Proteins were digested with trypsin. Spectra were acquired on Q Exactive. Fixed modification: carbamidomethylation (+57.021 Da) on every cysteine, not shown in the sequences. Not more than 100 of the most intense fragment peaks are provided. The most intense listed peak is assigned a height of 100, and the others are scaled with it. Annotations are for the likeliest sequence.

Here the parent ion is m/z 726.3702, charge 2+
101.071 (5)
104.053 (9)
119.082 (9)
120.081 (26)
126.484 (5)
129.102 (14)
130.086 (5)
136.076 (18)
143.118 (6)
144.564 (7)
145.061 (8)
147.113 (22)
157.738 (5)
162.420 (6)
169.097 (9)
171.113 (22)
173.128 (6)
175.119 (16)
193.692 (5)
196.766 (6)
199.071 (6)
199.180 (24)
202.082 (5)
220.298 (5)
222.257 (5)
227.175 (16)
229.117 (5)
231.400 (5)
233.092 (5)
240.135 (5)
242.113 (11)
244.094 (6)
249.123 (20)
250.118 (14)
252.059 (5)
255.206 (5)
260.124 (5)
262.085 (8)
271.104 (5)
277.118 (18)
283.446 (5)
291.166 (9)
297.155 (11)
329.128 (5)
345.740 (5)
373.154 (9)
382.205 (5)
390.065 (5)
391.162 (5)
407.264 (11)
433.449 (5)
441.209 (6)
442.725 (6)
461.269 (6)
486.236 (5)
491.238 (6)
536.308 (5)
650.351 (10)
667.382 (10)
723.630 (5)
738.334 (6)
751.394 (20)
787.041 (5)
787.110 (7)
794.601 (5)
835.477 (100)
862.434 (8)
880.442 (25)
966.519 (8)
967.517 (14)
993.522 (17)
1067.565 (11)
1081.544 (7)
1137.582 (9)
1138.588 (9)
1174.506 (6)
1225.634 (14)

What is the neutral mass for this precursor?
1450.726 Da, obtained as 2 × (m/z − 1.00728).

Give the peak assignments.
120.081 = F immonium; 129.102 = y1-H2O; 130.086 = y1-NH3; 143.118 = a2; 147.113 = y1; 171.113 = b2; 202.082 = int. GSG; 240.135 = b3-H2O; 297.155 = b4-H2O; 373.154 = int. NEF-H2O; 391.162 = int. NEF; 407.264 = y3; 441.209 = b6-H2O; 536.308 = y4; 650.351 = y5; 751.394 = y6; 862.434 = y7-H2O; 880.442 = y7; 993.522 = y8; 1137.582 = y10; 1138.588 = y10 isotope

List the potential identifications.
IGSGGSLETNEFIK
How sure: 0.99

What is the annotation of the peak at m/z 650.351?
The peak at m/z 650.351 comes from y5, that is, the last 5 residues (NEFIK), charge 1+.

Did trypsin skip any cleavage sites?
Missed sites: 0.